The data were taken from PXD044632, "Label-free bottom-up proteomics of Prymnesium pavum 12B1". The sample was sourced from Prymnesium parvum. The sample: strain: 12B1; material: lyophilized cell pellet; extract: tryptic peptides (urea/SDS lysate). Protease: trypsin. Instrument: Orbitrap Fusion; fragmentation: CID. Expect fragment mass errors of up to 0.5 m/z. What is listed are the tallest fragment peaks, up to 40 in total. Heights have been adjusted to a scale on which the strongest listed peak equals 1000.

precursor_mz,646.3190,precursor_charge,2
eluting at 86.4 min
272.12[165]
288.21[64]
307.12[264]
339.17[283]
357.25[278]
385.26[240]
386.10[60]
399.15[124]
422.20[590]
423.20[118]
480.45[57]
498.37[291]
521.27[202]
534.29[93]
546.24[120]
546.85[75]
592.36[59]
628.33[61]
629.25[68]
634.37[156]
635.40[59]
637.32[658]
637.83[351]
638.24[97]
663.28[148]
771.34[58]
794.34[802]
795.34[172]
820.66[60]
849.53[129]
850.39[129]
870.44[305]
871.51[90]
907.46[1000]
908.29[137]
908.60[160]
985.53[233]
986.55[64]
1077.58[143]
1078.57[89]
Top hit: VDGIIC(cam)LVDC(cam)K 99%
Modifications: carbamidomethylation on C6 and carbamidomethylation on C10; Chemical formula: C54H94N14O18S2; Calculated monoisotopic mass: 1290.6312 Da; Precursor error: -6.0 ppm; From protein: CobW C-terminal domain-containing protein (AB1Y20_000960, A0AB34KC63); Neutral mass: 1290.623 Da; Residues whose order the peaks leave open: V1-D2, C10-K11
Matched peaks: 307.12 [y2] | 422.20 [y3] | 521.27 [y4] | 634.37 [y5] | 794.34 [y6] | 907.46 [y7] | 1077.58 [y9] | 272.12 [b3] | 385.26 [b4] | 498.37 [b5] | 771.34 [b7] | 870.44 [b8] | 985.53 [b9] | 480.45 [b5-18] | 357.25 [a4] | 637.32 [p-18^2+] | 386.10 [b4 M+1] | 423.20 [y3 M+1] | 635.40 [y5 M+1] | 795.34 [y6 M+1] | 871.51 [b8 M+1] | 908.29 [y7 M+1] | 986.55 [b9 M+1] | 1078.57 [y9 M+1]